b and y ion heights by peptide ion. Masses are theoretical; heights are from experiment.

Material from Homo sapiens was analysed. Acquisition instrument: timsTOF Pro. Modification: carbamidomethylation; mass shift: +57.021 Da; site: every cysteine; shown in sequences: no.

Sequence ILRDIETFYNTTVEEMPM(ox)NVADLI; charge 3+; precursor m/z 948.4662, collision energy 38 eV
360.213 59 y3
383.277 7 b3
494.777 47 b8++
611.388 60 b5
633.330 83 b10++
644.361 12 y6
683.854 67 b11++
734.378 62 b12++
740.430 85 b6
783.912 20 b13++
791.397 32 y7
841.478 30 b7
848.433 44 b14++
888.450 100 y8
912.954 96 b15++
978.475 86 b16++
988.546 73 b8
1019.490 49 y9
1100.519 70 b18++
1151.609 49 b9
1157.540 47 b19++
1207.074 45 b20++
1265.652 52 b10
1277.575 32 y11
1300.106 50 b22++
1366.700 27 b11
1467.748 63 b12

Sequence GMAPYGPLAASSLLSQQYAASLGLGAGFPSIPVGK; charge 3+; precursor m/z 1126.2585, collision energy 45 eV
400.255 91 y4
571.832 100 y12++
577.244 48 b6
600.343 21 y13++
600.372 25 y6
656.885 19 y14++
697.424 52 y7
700.401 84 y15++
787.381 23 b8
844.493 22 y8
858.418 41 b9
901.514 58 y9
929.455 62 b10
972.551 55 y10
1016.487 33 b11
1029.573 65 y11
1081.086 60 y22++
1103.519 46 b12
1142.657 44 y12
1199.678 80 y13
1312.762 40 y14
1329.687 23 b14
1416.719 29 b15

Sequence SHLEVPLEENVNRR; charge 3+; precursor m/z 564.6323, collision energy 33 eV
225.098 15 b2
338.182 30 b3
394.212 43 y6++
445.263 22 y3
467.225 55 b4
544.331 19 y4
563.802 61 y9++
566.293 87 b5
613.336 36 y10++
624.317 58 b11++
658.374 42 y5
677.857 39 y11++
734.399 100 y12++
776.430 17 b7
787.417 43 y6
916.460 15 y7
1029.544 23 y8
1126.596 43 y9

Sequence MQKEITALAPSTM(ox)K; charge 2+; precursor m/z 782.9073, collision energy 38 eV
294.148 15 y2
388.201 100 b3
517.244 45 b4
579.281 56 y5
630.328 53 b5
650.318 43 y6
731.376 38 b6
763.402 43 y7
802.413 43 b7
834.439 33 y8
915.497 66 b8
935.487 54 y9
986.534 6 b9
1048.571 51 y10
1177.613 18 y11

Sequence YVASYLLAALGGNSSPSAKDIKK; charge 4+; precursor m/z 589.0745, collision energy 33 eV
334.176 91 b3
388.292 41 y3
421.208 67 b4
530.803 81 y10++
587.825 16 y11++
616.336 82 y12++
631.414 77 y5
644.846 80 y13++
697.356 44 b6
701.388 100 y14++
702.451 46 y6
736.907 27 y15++
772.426 46 y16++
810.440 50 b7
885.510 72 y18++
886.536 98 y8
952.514 44 b9
973.568 61 y9
1060.600 22 y10
1288.686 60 y13

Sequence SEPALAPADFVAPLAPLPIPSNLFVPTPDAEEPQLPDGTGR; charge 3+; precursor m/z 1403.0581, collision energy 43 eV
390.210 45 y4
498.256 67 b5
569.293 56 b6
602.289 53 y6
737.383 39 b8
840.397 30 y16++
852.410 50 b9
889.931 57 y17++
940.485 14 y9
963.466 7 y18++
999.478 41 b10
1098.547 44 b11
1120.545 50 y21++
1169.072 60 y22++
1169.584 100 b12
1274.140 50 y24++
1379.208 54 y26++
1379.721 76 b14
1414.727 44 y27++
1450.758 29 b15
1481.687 42 y14
1555.314 44 y30++
1679.787 63 y16

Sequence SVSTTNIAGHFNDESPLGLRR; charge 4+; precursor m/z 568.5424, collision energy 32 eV
274.140 62 b3
356.235 100 y6++
501.326 29 y4
615.299 50 b12++
720.871 49 y12++
749.381 52 y13++
784.900 66 y14++
898.464 18 y16++
914.429 35 b18++
927.537 81 y8
1042.564 39 y9
1156.607 45 y10

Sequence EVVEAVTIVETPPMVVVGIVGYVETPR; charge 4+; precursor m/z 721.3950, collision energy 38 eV
272.172 61 y2
328.187 52 b3
528.266 38 b5
595.332 59 y11++
601.330 29 y5
728.383 48 b7
764.394 100 y6
821.415 21 y7
841.467 52 b8
856.974 43 y16++
920.484 18 y8
940.535 8 b9
1069.578 32 b10
1090.589 42 y10

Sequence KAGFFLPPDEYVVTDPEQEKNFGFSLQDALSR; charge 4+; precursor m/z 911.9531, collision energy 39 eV
375.235 41 y3
446.272 23 y4
518.775 68 y9++
551.298 38 b5
551.782 62 b10++
561.299 66 y5
633.314 84 b11++
664.382 100 b6
689.358 57 y6
761.434 40 b7
782.906 75 b14++
889.474 59 y8
983.487 96 y17++
1036.542 47 y9
1091.524 89 y19++
1093.564 46 y10
1102.557 43 b10
1141.058 64 y20++
1190.593 52 y21++
1240.632 35 y11
1265.620 25 b11
1364.688 20 b12

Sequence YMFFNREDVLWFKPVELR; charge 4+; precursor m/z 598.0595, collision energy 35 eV
295.111 21 b2
417.246 16 y3
613.367 100 y5
741.462 12 y6
888.530 29 y7
1074.609 17 y8
1315.614 16 b10

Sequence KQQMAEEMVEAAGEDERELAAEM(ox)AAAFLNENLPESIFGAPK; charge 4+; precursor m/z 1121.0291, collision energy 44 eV
244.166 79 y2
519.293 75 y5
602.770 46 b10++
708.362 65 y13++
719.409 53 y7
909.475 96 y17++
945.504 100 y9
976.423 71 b8
1031.446 65 b18++
1058.588 47 y10
1075.491 24 b9
1087.988 62 b19++
1123.507 65 b20++
1223.547 76 b22++
1297.064 37 b23++
1332.583 65 b24++
1346.608 8 b12
1415.717 68 y13

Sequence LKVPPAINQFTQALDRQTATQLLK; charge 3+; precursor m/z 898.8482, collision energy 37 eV
242.186 100 b2
341.255 65 b3
373.281 27 y3
529.819 34 y9++
643.875 7 y11++
961.036 7 b17++
988.532 54 y17++
1097.603 62 b20++
1129.119 68 y20++
1177.645 32 y21++
1227.179 76 y22++

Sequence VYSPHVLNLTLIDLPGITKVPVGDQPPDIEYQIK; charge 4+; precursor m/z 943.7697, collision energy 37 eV
263.139 51 b2
551.793 74 y9++
619.351 53 b11++
673.335 49 y11++
675.893 78 b12++
680.361 65 y5
683.351 16 b6
701.846 83 y12++
733.406 68 b13++
789.948 72 b14++
796.435 38 b7
799.907 100 y14++
908.472 50 y7
1005.525 18 y8
1023.562 30 b9
1049.065 13 y19++
1087.633 68 b20++
1097.591 86 y20++
1102.578 42 y9
1124.610 39 b10
1154.133 33 y21++
1211.647 52 y22++
1230.636 23 y10
1237.694 40 b11
1268.189 62 y23++
1324.731 43 y24++
1335.747 46 b25++
1465.805 19 b13
1501.753 48 y13